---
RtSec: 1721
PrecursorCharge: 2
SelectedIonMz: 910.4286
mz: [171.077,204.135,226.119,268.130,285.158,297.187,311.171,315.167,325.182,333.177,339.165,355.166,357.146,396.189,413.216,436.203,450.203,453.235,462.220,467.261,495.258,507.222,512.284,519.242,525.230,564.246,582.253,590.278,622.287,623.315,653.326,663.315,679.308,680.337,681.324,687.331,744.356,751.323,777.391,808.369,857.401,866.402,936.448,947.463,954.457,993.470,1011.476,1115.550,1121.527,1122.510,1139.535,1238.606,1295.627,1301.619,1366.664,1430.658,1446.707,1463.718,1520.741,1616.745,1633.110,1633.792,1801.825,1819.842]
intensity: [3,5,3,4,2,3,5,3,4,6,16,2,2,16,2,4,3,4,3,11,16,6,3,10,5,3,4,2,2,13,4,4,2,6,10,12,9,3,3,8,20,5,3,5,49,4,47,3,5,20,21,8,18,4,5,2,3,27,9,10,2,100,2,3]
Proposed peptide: GEP(ox)GPAGVQGPP(ox)GPAGEEGK (0.90)
Modified residues: oxidation on P3 and oxidation on P12
Elemental formula: C76H118N22O30
Calculated mass: 1818.8384 Da
Explained intensity: 82%
Species: Rattus norvegicus
Neutral mass: 1818.843 Da
Assigned peaks: y2 = 204.135; y3 = 333.177; y4 = 462.220; y5 = 519.242; y6 = 590.278; y7 = 687.331; y8 = 744.356; y9 = 857.401; y10 = 954.457; y11 = 1011.476; y12 = 1139.535; y13 = 1238.606; y14 = 1295.627; y15 = 1366.664; y16 = 1463.718; y17 = 1520.741; y18 = 1633.792; b4 = 357.146; b6 = 525.230; b7 = 582.253; b8 = 681.324; b10 = 866.402; b15 = 1301.619; y3-H2O = 315.167; y10-H2O = 936.448; y11-H2O = 993.470; y12-H2O = 1121.527; y12-NH3 = 1122.510; b6-H2O = 507.222; b7-H2O = 564.246; b8-H2O = 663.315; a8 = 653.326; p = 1819.842; internal P(ox)G = 171.077; internal GPA = 226.119; internal P(ox)GP = 268.130; internal GVQ = 285.158; internal P(ox)GPA = 339.165; internal QGPP(ox) = 396.189; internal P(ox)GPAGV = 495.258

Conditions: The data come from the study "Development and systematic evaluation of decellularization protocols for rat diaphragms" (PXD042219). Species of origin: Rattus norvegicus. About 5 mg decellularized diaphragm tissue was homogenized and lyophilized, then digested by filter-aided sample preparation (FASP). Nano-LC (UltiMate 3000) coupled to an ESI-QTOF Impact II mass spectrometer. Proteins were subjected to digestion with trypsin. Mass spectrometer: impact II.